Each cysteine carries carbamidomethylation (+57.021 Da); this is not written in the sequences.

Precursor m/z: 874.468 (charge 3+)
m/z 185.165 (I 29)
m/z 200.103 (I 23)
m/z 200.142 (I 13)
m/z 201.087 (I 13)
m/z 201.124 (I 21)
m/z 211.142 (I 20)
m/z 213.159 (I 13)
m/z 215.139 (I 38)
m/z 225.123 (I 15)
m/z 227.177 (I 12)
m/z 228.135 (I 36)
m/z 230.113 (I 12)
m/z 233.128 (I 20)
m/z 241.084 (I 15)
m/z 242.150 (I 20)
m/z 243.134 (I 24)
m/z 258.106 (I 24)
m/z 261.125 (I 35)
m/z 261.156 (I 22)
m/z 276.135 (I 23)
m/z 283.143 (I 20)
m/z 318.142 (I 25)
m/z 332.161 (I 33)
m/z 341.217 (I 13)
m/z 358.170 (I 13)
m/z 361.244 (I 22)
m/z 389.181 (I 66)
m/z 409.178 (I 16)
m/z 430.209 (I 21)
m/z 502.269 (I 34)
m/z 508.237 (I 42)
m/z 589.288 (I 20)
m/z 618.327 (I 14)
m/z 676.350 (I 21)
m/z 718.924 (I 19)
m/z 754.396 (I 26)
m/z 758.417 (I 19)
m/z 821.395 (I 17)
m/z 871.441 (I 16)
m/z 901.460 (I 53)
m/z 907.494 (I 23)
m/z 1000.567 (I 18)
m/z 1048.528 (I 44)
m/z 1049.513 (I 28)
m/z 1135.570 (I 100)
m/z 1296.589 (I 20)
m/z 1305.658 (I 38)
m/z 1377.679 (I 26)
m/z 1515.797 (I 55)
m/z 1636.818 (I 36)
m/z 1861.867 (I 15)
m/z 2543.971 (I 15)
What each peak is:
y9: 1135.570
int(PYAG): 389.181
y7: 901.460
y8: 1048.528
y11: 1305.658
y14: 1636.818
int(PYA): 332.161
y6: 754.396
y3: 361.244
int(AGL): 242.150
Candidates:
- GFTPTILGVVPYAGLSFFTYETLK, high
Modifications: none | Matched intensity: 32% | Backbone bonds with an ion: 7 of 23 | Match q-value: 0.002 | Taxon: Danio rerio | Measured neutral mass: 2620.382 Da | Order taken from the database: G1-V10, P11-A13, G14-L15, T19-E21, T22-K24

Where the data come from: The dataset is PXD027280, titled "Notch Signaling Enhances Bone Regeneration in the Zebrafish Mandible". Species: Danio rerio. Homogenized mandible tissue protein (200 µg) digested by FASP with LysC and trypsin, C18 desalted; nanoUPLC 180 min reversed-phase gradient on Q Exactive HF, positive ESI, Top15 data-dependent HCD. The sample: material: regenerating mandible tissue. Cleavage enzyme: trypsin. The spectra were recorded on Q Exactive HF. Fragment m/z values are singly charged equivalents where a charge could be assigned, and as recorded otherwise.